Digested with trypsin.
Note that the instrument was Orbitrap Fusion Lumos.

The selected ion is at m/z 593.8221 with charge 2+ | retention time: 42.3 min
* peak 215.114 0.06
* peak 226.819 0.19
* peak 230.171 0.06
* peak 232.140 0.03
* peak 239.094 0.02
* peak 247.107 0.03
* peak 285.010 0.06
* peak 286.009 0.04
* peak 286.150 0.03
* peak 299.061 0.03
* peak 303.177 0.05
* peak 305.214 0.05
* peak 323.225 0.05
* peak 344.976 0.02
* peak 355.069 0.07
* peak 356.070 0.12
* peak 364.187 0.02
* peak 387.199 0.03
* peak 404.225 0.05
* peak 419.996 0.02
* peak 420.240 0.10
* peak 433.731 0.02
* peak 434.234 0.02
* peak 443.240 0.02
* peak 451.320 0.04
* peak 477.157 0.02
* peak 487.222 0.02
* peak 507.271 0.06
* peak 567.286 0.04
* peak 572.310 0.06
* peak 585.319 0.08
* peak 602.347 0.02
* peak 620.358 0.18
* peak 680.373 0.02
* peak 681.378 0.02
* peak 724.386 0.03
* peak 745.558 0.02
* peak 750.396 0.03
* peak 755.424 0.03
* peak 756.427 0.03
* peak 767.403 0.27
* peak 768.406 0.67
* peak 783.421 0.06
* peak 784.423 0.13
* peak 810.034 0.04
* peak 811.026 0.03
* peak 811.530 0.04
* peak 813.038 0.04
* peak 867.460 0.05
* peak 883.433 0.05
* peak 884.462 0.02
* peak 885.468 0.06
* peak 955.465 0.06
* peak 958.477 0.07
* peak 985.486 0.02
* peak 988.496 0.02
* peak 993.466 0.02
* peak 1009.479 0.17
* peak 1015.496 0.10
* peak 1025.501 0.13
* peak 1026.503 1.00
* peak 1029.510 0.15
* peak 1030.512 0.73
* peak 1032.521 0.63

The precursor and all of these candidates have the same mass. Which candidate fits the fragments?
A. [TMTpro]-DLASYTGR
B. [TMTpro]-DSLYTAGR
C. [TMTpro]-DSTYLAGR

B, namely [TMTpro]-DSLYTAGR. Per candidate, the matched b and y ions number 3 for A, 11 for B and 7 for C.

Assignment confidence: 0.99
Marked peaks: y7 767.403, b3 620.358, b1 420.240, b4 783.421, b2 507.271, y2-NH3 215.114, y3 303.177, y4 404.225, intact tag 305.214, y5 567.286, y3-NH3 286.150, y4-NH3 387.199, y2 232.140, a4 755.424, b5 884.462, y6 680.373, b3-H2O 602.347